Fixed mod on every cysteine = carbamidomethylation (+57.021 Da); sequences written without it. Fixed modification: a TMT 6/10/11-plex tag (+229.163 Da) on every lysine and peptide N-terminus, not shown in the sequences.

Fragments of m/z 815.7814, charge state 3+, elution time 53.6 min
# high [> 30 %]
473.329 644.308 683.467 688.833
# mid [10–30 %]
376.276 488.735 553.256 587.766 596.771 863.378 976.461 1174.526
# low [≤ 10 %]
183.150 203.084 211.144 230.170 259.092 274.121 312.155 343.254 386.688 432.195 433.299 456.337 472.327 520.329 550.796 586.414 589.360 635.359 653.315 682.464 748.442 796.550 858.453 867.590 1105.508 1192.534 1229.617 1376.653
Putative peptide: GTDECAIESIAMAAIPIPK, 99%
Mass error: +6.7 ppm | Intensity explained: 59% | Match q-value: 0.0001 | Source protein: Dipeptidyl peptidase 1 (Ctsc, P80067) | Protein's organism: Rattus norvegicus | Order taken from the database: G1-A6, I10-A11, M12-A13
Matched peaks: internal-IP-CO at 183.150 | internal-AM at 203.084 | internal-IP at 211.144 | intact tag at 230.170 | internal-AMA at 274.121 | y1 at 376.276 | y2 at 473.329 | y3 at 586.414 | y4 at 683.467 | y5 at 796.550 | b6 at 863.378 | y6 at 867.590 | b7 at 976.461 | b8 at 1105.508 | b9-H2O at 1174.526 | b9 at 1192.534 | b11 at 1376.653

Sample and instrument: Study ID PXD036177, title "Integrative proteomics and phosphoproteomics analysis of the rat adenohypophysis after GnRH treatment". Source species: Rattus norvegicus. Proteins were proteolysed with trypsin. Instrument and fragmentation method: Q Exactive HF, HCD.